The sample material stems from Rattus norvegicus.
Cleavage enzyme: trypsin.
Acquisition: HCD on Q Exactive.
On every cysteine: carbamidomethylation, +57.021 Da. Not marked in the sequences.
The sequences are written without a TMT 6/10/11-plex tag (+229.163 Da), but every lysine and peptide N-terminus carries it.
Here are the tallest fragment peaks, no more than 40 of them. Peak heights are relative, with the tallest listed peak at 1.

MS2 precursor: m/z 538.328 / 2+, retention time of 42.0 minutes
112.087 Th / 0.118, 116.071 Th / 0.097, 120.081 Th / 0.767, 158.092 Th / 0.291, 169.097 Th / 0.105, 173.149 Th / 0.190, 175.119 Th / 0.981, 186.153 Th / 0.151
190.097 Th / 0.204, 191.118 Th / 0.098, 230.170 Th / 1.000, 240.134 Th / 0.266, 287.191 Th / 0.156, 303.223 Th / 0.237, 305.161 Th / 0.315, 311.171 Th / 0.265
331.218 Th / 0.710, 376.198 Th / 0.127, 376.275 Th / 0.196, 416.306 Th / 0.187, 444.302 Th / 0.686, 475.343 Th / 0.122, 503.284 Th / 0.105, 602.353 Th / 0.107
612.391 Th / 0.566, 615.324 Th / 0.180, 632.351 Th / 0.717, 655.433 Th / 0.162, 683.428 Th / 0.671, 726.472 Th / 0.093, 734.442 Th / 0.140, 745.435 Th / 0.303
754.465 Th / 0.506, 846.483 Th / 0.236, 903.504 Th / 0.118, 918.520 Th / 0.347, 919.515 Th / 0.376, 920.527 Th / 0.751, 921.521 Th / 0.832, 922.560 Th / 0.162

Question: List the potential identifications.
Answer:
1) TLPAAAFR, 99%

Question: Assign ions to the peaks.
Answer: 230.170: intact tag, 175.119: y1, 120.081: immonium F, 632.351: y6, 331.218: b1, 444.302: b2, 683.428: b5, 612.391: b4, 754.465: b6, 305.161: y2-NH3, 745.435: y7, 158.092: y1-NH3, 240.134: internal PAA, 311.171: internal PAAA, 303.223: a1, 416.306: a2, 615.324: y6-NH3, 655.433: a5, 376.198: y3-NH3, 112.087: immonium R-NH3, 169.097: internal PA, 726.472: a6

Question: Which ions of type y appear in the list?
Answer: y1, y6 and y7.

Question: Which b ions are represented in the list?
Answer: b1, b2, b4, b5 and b6.

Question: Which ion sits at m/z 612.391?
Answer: The ion at m/z 612.391 is b4, corresponding to the first 4 residues (TLPA), charge 1+.